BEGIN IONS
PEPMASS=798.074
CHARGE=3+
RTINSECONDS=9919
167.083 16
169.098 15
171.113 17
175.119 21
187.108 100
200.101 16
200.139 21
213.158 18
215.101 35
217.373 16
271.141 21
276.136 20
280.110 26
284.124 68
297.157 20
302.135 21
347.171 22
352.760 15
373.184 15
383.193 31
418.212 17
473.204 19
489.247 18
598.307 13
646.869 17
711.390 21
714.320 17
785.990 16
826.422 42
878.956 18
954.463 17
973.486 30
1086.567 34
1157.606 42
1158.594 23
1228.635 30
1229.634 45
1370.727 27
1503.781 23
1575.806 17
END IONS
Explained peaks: 175.119 = y1 +R, 598.307 = y6, 711.390 = y7 +I, 826.422 = y8 +D, 973.486 = y9 +F, 1086.567 = y10 +L, 1157.606 = y11 +A, 1228.635 = y12 +A, 1503.781 = y14 +FQ, 215.101 = b2 +DV, 302.135 = b3 +S, 284.124 = b3-H2O, 383.193 = b4-H2O, 187.108 = a2, 171.113 = int VA, 200.101 = int QA, 271.141 = int QAA, 276.136 = int FQ, 347.171 = int AFQ, 1229.634 = y12 M+1
Top candidate: DVSVAFQAAFQAALFDISAHGAR (confident)
Chemical formula: C108H162N30O32
Monoisotopic mass: 2391.1971 Da
Intensity explained: 64%
Bond coverage: 11 of 22

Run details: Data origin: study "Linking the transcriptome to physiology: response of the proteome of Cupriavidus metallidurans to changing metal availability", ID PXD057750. Derived from Cupriavidus metallidurans CH34. Cupriavidus metallidurans CH34 and its plasmid-free derivative AE104 were challenged with a toxic metal mix or starved of metals with EDTA and compared with untreated controls. Label-free bottom-up proteomics measured the proteome changes after 3 hours (1.5 cell duplications), in soluble and membrane fractions. Conditions of this sample: medium: Tris-buffered mineral salt medium with sodium gluconate. enzyme=trypsin. Recorded with HCD fragmentation (instrument: Orbitrap Exploris 480).